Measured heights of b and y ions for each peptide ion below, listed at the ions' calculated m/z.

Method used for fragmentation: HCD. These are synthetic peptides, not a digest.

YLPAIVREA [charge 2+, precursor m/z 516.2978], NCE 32
219.098;1 y2 | 277.155;8 b2 | 294.179;1 y5(2+) | 329.698;1 y6(2+) | 374.207;1 b3 |
375.199;3 y3 | 378.224;100 y7(2+) | 434.766;1 y8(2+) | 445.245;1 b4 | 474.267;15 y4 |
558.329;1 b5 | 587.351;36 y5 | 658.388;36 y6 | 755.441;79 y7 | 868.525;1 y8

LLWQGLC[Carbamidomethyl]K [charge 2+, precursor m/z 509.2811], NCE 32
147.113;39 y1 | 227.175;40 b2 | 307.143;17 y2 | 396.197;24 y6(2+) | 420.228;4 y3 |
452.739;6 y7(2+) | 477.249;38 y4 | 605.308;27 y5 | 791.387;100 y6 | 904.471;20 y7

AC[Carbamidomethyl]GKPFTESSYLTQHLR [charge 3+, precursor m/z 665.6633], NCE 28
175.119;25 y1 | 232.075;29 b2 | 288.203;19 y2 | 289.096;9 b3 | 327.688;15 y5(2+) |
384.230;12 y6(2+) | 417.191;5 b4 | 425.262;21 y3 | 446.205;8 b8(2+) | 465.761;12 y7(2+) |
489.721;7 b9(2+) | 509.277;9 y8(2+) | 514.244;4 b5 | 533.237;10 b10(2+) | 552.793;6 y9(2+) |
553.320;24 y4 | 617.315;5 y10(2+) | 654.368;100 y5 | 661.313;7 b6 | 667.839;10 y11(2+) |
671.311;5 b12(2+) | 741.373;8 y12(2+) | 762.360;6 b7 | 767.452;56 y6 | 789.899;99 y13(2+) |
853.947;9 y14(2+) | 882.457;45 y15(2+) | 891.403;13 b8 | 930.516;27 y7 | 962.473;5 y16(2+) |
978.435;8 b9 | 1017.548;17 y8 | 1065.467;15 b10 | 1104.580;17 y9 | 1228.530;12 b11 |
1233.622;11 y10 | 1334.670;10 y11

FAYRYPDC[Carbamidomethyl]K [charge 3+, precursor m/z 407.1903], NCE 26
147.113;8 y1 | 219.113;9 b2 | 260.115;2 y4(2+) | 269.642;1 b4(2+) | 307.143;67 y2 |
351.174;1 b5(2+) | 419.697;3 y6(2+) | 422.170;3 y3 | 457.214;1 b7(2+) | 501.229;68 y7(2+) |
519.223;9 y4 | 536.748;100 y8(2+) | 538.277;3 b4 | 682.286;4 y5 | 701.341;1 b5 |
838.388;2 y6 | 913.420;1 b7 | 1001.451;1 y7

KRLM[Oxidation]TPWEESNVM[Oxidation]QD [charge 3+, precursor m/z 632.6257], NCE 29
134.045;17 y1 | 262.103;45 y2 | 372.215;5 b6(2+) | 409.139;19 y3 | 465.255;12 b7(2+) |
529.776;18 b8(2+) | 545.323;3 b4 | 594.298;17 b9(2+) | 637.814;15 b10(2+) | 646.370;8 b5 |
694.835;100 b11(2+) | 744.369;91 b12(2+) | 817.887;30 b13(2+) | 881.916;3 b14(2+) | 929.503;5 b7 |
1058.545;7 b8 | 1187.588;3 b9